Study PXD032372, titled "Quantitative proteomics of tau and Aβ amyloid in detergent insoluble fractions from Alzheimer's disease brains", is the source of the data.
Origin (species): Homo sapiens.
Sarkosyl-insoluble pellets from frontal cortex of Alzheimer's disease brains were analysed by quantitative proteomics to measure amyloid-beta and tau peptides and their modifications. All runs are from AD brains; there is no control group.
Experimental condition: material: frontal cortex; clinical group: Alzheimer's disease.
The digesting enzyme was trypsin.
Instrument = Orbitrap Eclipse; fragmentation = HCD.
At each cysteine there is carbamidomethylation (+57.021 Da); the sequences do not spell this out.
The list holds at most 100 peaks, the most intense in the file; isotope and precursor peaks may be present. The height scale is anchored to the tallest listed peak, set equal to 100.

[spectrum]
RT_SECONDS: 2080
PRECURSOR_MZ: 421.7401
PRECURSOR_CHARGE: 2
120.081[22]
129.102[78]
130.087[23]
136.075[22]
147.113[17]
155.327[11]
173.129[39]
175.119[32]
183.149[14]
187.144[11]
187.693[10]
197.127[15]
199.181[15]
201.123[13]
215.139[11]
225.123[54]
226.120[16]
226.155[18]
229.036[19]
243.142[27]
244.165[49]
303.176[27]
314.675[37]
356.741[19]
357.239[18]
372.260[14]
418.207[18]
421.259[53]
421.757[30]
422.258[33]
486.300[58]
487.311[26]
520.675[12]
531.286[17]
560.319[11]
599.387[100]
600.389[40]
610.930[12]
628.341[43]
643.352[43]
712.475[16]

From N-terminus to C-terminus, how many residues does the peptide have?
It contains 7 residues.

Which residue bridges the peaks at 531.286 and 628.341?
Delta = 97.055; match: proline (P) (residue mass 97.053).

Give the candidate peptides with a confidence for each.
LTPLDQR - 98%

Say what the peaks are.
175.119 is y1+, 303.176 is y2+, 418.207 is y3+, 531.286 is y4+, 628.341 is y5+, 314.675 is y5++, 215.139 is b2+, 197.127 is b2-H2O+, 187.144 is a2+

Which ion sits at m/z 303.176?
What appears at m/z 303.176 is y2+, namely the last 2 residues (QR), charge 1+.

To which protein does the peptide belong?
E3 ubiquitin-protein ligase RNF216 (RNF216, Q9NWF9), residues 363 to 369.